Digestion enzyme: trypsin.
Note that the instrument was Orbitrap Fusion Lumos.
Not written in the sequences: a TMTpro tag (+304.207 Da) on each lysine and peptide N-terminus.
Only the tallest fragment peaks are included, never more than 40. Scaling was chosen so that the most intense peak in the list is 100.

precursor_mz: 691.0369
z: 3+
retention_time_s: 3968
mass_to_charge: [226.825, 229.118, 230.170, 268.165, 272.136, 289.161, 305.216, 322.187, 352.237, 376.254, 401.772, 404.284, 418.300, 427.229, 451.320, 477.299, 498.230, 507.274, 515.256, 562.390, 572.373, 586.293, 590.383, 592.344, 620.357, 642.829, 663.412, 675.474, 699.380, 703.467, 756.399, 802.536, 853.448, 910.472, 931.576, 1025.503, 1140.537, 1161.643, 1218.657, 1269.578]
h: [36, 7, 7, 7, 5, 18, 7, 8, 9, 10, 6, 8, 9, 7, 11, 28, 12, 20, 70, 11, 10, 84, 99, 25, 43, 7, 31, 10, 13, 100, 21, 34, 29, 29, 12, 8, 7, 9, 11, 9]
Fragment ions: 229.118 = internal-VE, 268.165 = internal-PGI, 272.136 = y2-NH3, 289.161 = y2, 305.216 = tag ion, 376.254 = b1, 427.229 = y8^2+, 477.299 = b2, 498.230 = y4-NH3, 515.256 = y4, 562.390 = a3, 572.373 = b3-H2O, 586.293 = y5, 590.383 = b3, 675.474 = a4, 699.380 = y6, 703.467 = b4, 756.399 = y7, 802.536 = b5, 853.448 = y8, 910.472 = y9, 931.576 = b6, 1025.503 = y10, 1140.537 = y11, 1161.643 = b8, 1218.657 = b9, 1269.578 = y12
Possible identities:
  ATLIVEDDGPGIAPENR: 0.99
Elemental formula: C83[13C]7H148N22[15N]2O31; Share of listed intensity explained: 75%; Precursor neutral mass: 2070.089 Da; Residues the ladder does not order: P14-E15, N16-R17